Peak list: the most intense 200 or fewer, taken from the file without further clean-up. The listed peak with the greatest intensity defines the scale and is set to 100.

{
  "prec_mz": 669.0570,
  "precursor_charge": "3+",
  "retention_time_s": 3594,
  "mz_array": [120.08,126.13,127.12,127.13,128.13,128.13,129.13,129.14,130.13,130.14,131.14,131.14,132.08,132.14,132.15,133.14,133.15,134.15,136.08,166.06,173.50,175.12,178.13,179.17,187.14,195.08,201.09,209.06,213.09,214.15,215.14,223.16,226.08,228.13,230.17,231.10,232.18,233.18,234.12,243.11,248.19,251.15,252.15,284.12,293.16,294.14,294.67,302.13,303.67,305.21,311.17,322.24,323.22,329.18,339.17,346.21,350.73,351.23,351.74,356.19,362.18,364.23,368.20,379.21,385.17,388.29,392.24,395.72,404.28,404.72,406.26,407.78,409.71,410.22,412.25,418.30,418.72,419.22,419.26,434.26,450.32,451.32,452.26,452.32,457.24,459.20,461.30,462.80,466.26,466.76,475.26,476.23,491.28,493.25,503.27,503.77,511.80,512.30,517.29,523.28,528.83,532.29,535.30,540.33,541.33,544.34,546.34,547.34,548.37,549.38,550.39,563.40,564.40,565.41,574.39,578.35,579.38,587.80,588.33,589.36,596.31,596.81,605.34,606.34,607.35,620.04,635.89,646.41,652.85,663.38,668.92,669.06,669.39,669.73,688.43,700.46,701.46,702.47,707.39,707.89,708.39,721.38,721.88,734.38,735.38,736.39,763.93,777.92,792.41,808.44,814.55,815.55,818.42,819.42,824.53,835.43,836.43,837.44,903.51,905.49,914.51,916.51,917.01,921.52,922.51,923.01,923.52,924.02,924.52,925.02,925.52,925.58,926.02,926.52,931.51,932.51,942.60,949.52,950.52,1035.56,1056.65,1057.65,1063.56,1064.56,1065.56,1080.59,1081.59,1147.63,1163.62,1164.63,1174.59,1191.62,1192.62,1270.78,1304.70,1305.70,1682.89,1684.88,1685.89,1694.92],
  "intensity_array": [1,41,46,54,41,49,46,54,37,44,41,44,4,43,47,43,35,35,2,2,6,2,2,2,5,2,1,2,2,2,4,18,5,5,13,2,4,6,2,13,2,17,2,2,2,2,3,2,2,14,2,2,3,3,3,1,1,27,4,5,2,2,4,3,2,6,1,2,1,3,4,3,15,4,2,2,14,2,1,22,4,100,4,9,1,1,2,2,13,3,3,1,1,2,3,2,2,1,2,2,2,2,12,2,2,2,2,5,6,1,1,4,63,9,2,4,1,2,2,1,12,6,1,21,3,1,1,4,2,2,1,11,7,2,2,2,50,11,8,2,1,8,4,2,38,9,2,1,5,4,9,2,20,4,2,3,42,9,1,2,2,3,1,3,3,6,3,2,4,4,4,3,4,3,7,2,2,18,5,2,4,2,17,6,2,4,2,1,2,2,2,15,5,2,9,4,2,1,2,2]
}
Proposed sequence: [TMTpro]-ETAETLNQLHIK[TMTpro]
Est. probability: 0.99
Modified residues: a TMTpro tag on the N-terminus and a TMTpro tag on K12
Formula: C76[13C]14H151N19[15N]4O27
Calculated mass: 2004.1501 Da
Precursor mass error: -0.5 ppm
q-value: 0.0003
Protein match: Ankyrin repeat domain containing 50 (Ankrd50, F1LWB9)
Position in protein: 287-298
Residues the ladder does not order: none
Matched peaks: 126.13 [tag reporter]; 127.12 [tag reporter]; 127.13 [tag reporter]; 128.13 [tag reporter]; 128.13 [tag reporter]; 129.13 [tag reporter]; 129.14 [tag reporter]; 130.13 [tag reporter]; 130.14 [tag reporter]; 131.14 [tag reporter]; 131.14 [tag reporter]; 132.14 [tag reporter]; 132.15 [tag reporter]; 133.14 [tag reporter]; 133.15 [tag reporter]; 134.15 [tag reporter]; 187.14 [internal TL-CO]; 201.09 [internal AE]; 213.09 [internal ET-H2O]; 215.14 [internal TL]; 223.16 [internal LH-CO]; 228.13 [internal LN]; 231.10 [internal ET]; 243.11 [internal NQ]; 251.15 [internal LH]; 252.15 [internal LH isotope]; 284.12 [internal TAE-H2O]; 302.13 [internal TAE]; 305.21 [tag ion]; 311.17 [internal TLN-H2O]; 329.18 [internal TLN]; 351.23 [y3++]; 351.74 [y3++ isotope]; 356.19 [internal LNQ]; 364.23 [internal LHI]; 379.21 [internal QLH]; 406.26 [a1]; 407.78 [y4++]; 434.26 [b1]; 451.32 [y1]; 452.32 [y1 isotope]; 457.24 [internal TLNQ]; 493.25 [internal NQLH]; 517.29 [b2-H2O]; 528.83 [y6++]; 535.30 [b2]; 564.40 [y2]; 565.41 [y2 isotope]; 578.35 [a3]; 588.33 [b3-H2O]; 606.34 [b3]; 607.35 [b3 isotope]; 635.89 [y8++]; 663.38 [p-NH3+++]; 669.06 [p+++]; 669.39 [p+++ isotope]; 669.73 [p+++ 2nd isotope]; 701.46 [y3]; 702.47 [y3 isotope]; 707.39 [a4]; 708.39 [a4 isotope]; 721.38 [b10++]; 721.88 [b10++ isotope]; 735.38 [b4]; 736.39 [b4 isotope]; 777.92 [b11++]; 808.44 [a5]; 814.55 [y4]; 815.55 [y4 isotope]; 818.42 [b5-H2O]; 819.42 [b5-H2O isotope]; 836.43 [b5]; 837.44 [b5 isotope]; 921.52 [a6]; 925.58 [y5-NH3]; 931.51 [b6-H2O]; 932.51 [b6-H2O isotope]; 942.60 [y5]; 949.52 [b6]; 950.52 [b6 isotope]; 1035.56 [a7]; 1056.65 [y6]; 1057.65 [y6 isotope]; 1063.56 [b7]; 1064.56 [b7 isotope]; 1065.56 [b7 2nd isotope]; 1163.62 [a8]; 1164.63 [a8 isotope]; 1174.59 [b8-NH3]; 1191.62 [b8]; 1192.62 [b8 isotope]; 1270.78 [y8]; 1304.70 [b9]; 1305.70 [b9 isotope]

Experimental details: The sample was sourced from Rattus norvegicus. Sample conditions: material: whole brain. The protease used was trypsin. Instrument: Orbitrap Fusion (fragmentation by HCD).